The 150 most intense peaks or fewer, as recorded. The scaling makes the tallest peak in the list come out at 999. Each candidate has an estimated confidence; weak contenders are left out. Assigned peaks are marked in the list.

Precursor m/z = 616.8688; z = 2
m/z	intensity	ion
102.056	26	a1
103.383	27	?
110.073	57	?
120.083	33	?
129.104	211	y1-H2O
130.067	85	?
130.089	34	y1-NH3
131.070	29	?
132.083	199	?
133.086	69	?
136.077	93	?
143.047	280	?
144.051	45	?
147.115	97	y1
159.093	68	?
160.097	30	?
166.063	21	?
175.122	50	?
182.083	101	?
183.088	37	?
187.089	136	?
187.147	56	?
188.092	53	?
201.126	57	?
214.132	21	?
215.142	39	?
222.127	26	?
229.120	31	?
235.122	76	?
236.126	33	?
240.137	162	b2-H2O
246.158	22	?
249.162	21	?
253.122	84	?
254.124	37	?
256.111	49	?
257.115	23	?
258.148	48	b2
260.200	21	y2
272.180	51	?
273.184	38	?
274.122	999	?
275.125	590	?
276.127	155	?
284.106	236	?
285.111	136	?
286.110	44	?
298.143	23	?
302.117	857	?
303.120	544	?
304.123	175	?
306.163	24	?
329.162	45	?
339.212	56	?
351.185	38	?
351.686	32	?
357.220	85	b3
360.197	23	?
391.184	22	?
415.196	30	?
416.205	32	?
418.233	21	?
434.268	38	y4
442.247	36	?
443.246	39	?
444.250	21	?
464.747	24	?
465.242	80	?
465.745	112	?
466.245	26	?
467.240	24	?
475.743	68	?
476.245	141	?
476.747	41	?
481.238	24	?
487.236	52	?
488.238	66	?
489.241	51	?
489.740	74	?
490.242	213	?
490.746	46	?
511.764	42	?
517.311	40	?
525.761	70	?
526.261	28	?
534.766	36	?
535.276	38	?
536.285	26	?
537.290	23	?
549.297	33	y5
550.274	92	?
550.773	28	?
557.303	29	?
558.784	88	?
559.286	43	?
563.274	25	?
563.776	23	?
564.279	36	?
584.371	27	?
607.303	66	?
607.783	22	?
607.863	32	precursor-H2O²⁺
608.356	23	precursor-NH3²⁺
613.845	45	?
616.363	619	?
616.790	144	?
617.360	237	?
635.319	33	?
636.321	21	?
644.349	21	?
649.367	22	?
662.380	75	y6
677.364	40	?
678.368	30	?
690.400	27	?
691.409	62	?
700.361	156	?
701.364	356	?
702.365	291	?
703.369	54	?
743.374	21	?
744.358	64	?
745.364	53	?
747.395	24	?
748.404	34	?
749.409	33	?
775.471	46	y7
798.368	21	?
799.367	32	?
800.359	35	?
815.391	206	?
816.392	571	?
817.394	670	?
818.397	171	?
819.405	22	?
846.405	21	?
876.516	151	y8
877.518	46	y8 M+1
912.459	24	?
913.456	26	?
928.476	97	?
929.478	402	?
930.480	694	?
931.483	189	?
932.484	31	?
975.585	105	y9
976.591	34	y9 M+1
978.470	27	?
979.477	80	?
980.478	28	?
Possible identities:
1) EKVTILDSSLK, 90%
Modified residues: none; Formula: C54H97N13O19; Monoisotopic mass: 1231.7024 Da; Precursor mass error: +16.8 ppm; Matched intensity: 8%; Bonds covered: 8 of 10; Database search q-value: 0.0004; Observed mass: 1231.723 Da; Residues the ladder does not order: E1-K2

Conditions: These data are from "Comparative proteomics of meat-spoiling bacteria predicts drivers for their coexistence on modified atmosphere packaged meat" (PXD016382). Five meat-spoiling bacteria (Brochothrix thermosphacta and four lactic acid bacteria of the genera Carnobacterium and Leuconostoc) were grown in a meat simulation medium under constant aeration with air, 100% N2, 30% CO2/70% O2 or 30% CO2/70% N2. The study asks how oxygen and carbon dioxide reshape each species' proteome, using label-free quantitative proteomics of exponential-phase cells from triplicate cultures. Cells lysed in 8 M urea by bead beating, reduced (DTT), alkylated (chloroacetamide), trypsin digested, desalted; nanoLC C18 50 min gradient on Q Exactive HF-X, DDA, HCD, positive mode, label-free quantification. Experimental condition: material: bacterial cells; medium: meat simulation medium; time: exponential growth phase. Cleavage enzyme: trypsin. MS2 spectra: HCD, acquired on Q Exactive HF-X.